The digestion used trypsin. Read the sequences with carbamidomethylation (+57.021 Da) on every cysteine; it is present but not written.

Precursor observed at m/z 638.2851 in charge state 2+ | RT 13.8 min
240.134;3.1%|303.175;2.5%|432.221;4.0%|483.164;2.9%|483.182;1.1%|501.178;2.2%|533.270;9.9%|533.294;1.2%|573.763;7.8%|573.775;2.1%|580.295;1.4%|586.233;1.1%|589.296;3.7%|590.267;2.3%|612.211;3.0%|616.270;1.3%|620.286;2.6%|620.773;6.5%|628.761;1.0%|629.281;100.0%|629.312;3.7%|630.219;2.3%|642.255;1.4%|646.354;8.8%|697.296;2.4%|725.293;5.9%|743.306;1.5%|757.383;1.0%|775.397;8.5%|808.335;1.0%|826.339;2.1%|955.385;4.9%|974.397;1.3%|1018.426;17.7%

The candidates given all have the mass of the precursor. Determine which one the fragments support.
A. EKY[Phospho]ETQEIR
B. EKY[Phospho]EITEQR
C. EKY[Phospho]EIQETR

Select B (EKY[Phospho]EITEQR). Matched b and y ions by option: 6 for A, 10 for B and 8 for C.

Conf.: very strong, 99%
Fragment matches:
240.134 b2-H2O
303.175 y2
432.221 y3
483.164 b3-H2O
501.178 b3
533.270 y4
573.763 y8²⁺
589.296 parent-H3PO4²⁺
612.211 b4-H2O
629.281 parent-H2O²⁺
630.219 b4
646.354 y5
725.293 b5-H2O
743.306 b5
757.383 y6-H2O
775.397 y6
826.339 b6-H2O
955.385 b7-H2O
1018.426 y7